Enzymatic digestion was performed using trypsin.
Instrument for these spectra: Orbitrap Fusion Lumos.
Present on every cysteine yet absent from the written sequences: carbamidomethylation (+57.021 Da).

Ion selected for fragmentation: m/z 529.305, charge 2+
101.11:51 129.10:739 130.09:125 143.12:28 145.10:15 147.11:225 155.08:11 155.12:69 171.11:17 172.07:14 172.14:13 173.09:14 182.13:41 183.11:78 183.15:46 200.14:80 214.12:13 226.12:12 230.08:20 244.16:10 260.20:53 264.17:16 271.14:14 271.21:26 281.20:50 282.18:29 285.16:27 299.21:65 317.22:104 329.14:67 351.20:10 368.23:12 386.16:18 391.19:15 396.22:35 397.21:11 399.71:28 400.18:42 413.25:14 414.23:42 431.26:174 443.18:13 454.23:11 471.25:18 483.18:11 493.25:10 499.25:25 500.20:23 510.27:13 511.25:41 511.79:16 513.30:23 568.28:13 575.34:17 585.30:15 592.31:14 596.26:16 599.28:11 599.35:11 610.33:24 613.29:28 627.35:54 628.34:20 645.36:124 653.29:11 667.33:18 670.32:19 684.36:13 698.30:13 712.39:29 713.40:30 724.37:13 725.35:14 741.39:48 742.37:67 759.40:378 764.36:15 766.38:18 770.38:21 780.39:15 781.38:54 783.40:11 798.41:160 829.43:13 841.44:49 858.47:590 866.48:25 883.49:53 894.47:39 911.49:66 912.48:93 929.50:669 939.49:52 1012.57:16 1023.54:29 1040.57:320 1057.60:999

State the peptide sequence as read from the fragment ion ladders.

Charge 2+ and m/z 529.305 put the neutral mass of the precursor at 1056.595 Da.

Take water plus a proton (19.018) as the start and read the y series from the C-terminus:
y1 147.11: +128.09 = K
y2 260.20: +113.09 = L/I
y3 317.22: +57.02 = G
y4 431.26: +114.04 = N
y6 645.36: +214.10 = possibly D + V (order not shown)
y7 759.40: +114.04 = N
y8 858.47: +99.07 = V
y9 929.50: +71.03 = A
From the last y ion to the whole peptide (MH+): 128.10 = K

Stepping through the b ions from the N-terminus, beginning from a proton (1.007):
b2 200.14: +199.13 = possibly A + K (order not shown)
b3 299.21: +99.07 = V
b4 413.25: +114.04 = N
b6 627.35: +214.10 = possibly D + V (order not shown)
b7 741.39: +114.04 = N
b8 798.41: +57.02 = G
b9 911.49: +113.08 = L/I
Last b ion to MH+ minus water: 128.10 = K

Sequence with mass gaps: KAVN(214.10 Da)NGLK. L is written for L/I.

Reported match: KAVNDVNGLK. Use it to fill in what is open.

214.10 Da is DV, whose residues add up to 214.095.
Peptide mass: 1056.593 Da (calculated).

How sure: 99%
Matched peaks:
101.11 a1
129.10 y1-H2O
130.09 y1-NH3
143.12 internal AV-CO
147.11 y1
171.11 internal AV
172.07 internal NG
172.14 a2
182.13 b2-H2O
183.11 b2-NH3
200.14 b2
214.12 internal VN
230.08 internal ND
260.20 y2
271.14 internal VNG
271.21 a3
281.20 b3-H2O
282.18 b3-NH3
285.16 internal AVN
299.21 b3
317.22 y3
329.14 internal VND
386.16 internal DVNG
391.19 b8-NH3++
396.22 b4-NH3
399.71 b8++
413.25 b4
414.23 y4-NH3
431.26 y4
510.27 b5-H2O
511.25 b5-NH3
513.30 y5-NH3
599.35 a6
627.35 b6
645.36 y6
713.40 a7
724.37 b7-NH3
741.39 b7
742.37 y7-NH3
759.40 y7
780.39 b8-H2O
781.38 b8-NH3
798.41 b8
841.44 y8-NH3
858.47 y8
894.47 b9-NH3
911.49 b9
912.48 y9-NH3
929.50 y9
1057.60 parent